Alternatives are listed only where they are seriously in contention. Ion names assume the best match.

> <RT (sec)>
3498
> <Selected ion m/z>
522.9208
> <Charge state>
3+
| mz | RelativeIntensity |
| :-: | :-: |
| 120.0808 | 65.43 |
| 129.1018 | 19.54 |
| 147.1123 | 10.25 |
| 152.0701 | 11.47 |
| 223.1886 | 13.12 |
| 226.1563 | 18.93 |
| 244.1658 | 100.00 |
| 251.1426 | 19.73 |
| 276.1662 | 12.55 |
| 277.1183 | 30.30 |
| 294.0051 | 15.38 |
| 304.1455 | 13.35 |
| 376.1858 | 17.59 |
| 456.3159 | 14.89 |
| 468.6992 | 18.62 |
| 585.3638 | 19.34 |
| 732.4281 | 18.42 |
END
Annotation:
120.08 → immonium F
129.10 → y1-18
147.11 → y1
226.16 → y2-18
244.17 → y2
277.12 → int(FE)
304.15 → b2
376.19 → int(FEV)
456.32 → y4
585.36 → y5
732.43 → y6
First choice: RM[Oxidation]EEDGTFEVLPK (prob. 0.99)
Formula: C67H107N17O24S
Precursor mass error: +0.6 ppm
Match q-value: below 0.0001
Protein match: Small ribosomal subunit protein uS2 (rpsB, Q04HW3)
Position in protein: 119-131
Taxon: Streptococcus pneumoniae
Neutral mass: 1565.741 Da
Order not fixed by the main ion series: R1-M2, E3-T7, V10-L11

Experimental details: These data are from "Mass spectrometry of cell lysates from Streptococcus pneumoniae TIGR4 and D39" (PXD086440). Species listed for the study: Streptococcus pneumoniae TIGR4 and Streptococcus pneumoniae D39. Sample details: strain: TIGR4; genotype: wild type; material: cell lysate; extract: size-exclusion fractions 4-5, >10 kDa, SDS-PAGE band. Proteins were subjected to digestion with trypsin. The peptides were measured on Q Exactive HF.